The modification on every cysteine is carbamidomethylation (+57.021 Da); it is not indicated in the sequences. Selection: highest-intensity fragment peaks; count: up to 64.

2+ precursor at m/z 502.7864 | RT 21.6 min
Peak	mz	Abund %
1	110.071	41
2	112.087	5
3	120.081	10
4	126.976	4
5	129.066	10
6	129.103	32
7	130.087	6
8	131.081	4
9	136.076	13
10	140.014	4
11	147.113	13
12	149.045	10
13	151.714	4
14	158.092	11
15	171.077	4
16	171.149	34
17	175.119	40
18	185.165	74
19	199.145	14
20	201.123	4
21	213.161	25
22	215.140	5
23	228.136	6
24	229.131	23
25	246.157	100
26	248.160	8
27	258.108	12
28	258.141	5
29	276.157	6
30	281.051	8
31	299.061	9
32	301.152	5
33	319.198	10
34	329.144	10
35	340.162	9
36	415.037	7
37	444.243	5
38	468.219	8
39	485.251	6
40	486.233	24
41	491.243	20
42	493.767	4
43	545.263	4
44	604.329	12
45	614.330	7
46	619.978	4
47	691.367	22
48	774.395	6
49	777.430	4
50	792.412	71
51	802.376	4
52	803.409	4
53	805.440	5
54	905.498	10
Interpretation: VLTSLGDATK (0.99)
PTMs: none
Calculated mass: 1003.5550 Da
Error: +3.3 ppm
Share of listed intensity explained: 39%
Bonds covered: 8 of 9
Order taken from the database: G6-D7
Annotated peaks: y1 147.113, y2 248.160, y3 319.198, y5 491.243, y6 604.329, y7 691.367, y8 792.412, y9 905.498, b2 213.161, y1-H2O 129.103, y1-NH3 130.087, y8-H2O 774.395, y9-H2O++ 444.243, a2 185.165

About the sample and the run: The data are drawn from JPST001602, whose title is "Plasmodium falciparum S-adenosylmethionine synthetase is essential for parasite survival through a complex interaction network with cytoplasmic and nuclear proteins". Conditions of this sample: organism: Plasmodium falciparum; strain: NF54; extract: streptavidin pull-down of biotinylated proteins; method: nanoLC-MS/MS Orbitrap Exploris 480 DDA positive mode. Proteins were cut into peptides with trypsin. The fragmentation method was HCD.